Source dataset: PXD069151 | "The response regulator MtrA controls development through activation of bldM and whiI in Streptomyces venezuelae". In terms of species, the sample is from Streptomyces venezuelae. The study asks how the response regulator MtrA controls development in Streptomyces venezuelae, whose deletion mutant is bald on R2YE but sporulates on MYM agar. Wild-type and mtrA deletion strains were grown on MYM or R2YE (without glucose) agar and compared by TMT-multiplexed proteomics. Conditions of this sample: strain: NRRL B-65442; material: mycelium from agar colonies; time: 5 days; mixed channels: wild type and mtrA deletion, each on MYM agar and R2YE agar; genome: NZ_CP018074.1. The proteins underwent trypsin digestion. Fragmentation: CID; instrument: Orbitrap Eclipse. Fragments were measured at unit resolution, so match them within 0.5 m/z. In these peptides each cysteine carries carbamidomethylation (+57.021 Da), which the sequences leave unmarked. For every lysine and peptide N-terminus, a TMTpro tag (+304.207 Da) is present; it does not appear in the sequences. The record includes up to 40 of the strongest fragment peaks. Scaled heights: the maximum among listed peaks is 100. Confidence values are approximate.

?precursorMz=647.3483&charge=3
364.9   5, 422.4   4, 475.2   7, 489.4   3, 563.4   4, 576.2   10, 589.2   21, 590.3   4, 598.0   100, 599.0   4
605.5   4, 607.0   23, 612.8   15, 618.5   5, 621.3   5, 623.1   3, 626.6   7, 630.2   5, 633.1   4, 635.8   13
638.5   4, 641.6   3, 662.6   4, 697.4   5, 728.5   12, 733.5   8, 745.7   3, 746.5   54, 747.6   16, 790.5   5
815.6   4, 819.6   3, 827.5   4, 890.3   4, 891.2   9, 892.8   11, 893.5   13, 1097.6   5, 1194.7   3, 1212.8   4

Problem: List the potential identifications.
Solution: LAEQPPANSPGVWNR
Probability correct: 99%

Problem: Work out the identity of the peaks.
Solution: 364.9 is y6^2, 475.2 is y3, 489.4 is b2, 563.4 is b8^2, 598.0 is y11^2, 607.0 is b9^2, 618.5 is b3, 728.5 is y6 or b4-H2O, 733.5 is b12^2, 746.5 is b4, 747.6 is b4 isotope, 1097.6 is y10, 1212.8 is b9

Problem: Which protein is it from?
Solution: L-glutamate gamma-semialdehyde dehydrogenase (pruA, A0A5P2APZ4), residues 160 to 174.

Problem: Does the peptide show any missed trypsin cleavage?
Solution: No site was missed.

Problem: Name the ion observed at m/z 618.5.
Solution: The peak at m/z 618.5 is the ion b3, which here means the first 3 residues (LAE), charge 1+.

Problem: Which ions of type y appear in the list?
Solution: y3, y6, y10 and y11.